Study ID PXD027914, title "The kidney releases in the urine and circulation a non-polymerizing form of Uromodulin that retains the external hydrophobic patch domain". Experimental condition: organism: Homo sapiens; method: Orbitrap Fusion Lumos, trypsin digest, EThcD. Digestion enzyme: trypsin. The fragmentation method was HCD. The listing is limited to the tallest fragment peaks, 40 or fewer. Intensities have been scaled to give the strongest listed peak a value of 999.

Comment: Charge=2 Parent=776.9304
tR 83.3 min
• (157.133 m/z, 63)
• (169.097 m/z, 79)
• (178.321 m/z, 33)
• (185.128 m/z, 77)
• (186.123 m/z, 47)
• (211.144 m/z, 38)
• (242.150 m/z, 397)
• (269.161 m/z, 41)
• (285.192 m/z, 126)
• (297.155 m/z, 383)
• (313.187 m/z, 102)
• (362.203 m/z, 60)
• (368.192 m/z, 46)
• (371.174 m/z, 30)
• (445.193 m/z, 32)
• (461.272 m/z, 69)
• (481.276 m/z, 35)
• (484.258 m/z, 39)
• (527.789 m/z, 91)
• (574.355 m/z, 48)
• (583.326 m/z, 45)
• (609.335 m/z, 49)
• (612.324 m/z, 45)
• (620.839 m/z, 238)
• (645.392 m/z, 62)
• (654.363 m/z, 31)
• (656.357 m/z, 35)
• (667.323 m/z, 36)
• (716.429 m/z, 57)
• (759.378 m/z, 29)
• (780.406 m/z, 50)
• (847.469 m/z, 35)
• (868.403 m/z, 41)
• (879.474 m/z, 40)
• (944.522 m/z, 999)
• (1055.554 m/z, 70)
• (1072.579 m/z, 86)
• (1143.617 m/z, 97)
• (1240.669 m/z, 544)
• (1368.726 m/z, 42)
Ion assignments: 944.522 y10 | 1240.669 y13 | 242.150 b3 | 297.155 int(PAQ) | 620.839 y13++ | 285.192 a4 | 313.187 b4 | 1143.617 y12 | 527.789 y11-H2O++ | 1072.579 y11 | 169.097 int(AP) | 185.128 b2 | 1055.554 y11-NH3 | 461.272 y5 | 157.133 a2 | 645.392 y7 | 362.203 y4 | 716.429 y8 | 609.335 b7 | 574.355 y6 | 368.192 int(APAQ) | 583.326 int(PMAAIV) | 612.324 y13-NH3++ | 1368.726 y15 | 484.258 int(PMAAI) | 656.357 y14++ | 847.469 y9 | 481.276 b6 | 371.174 int(PMAA)
Peptide matches: {"ALGAPAQPMAAIVAGSK": "99%"}
Chemical formula: C68H117N19O20S; Bond coverage: 12 of 16; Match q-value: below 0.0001; Measured neutral mass: 1551.846 Da; Residues whose order the peaks leave open: A1-L2, A14-K17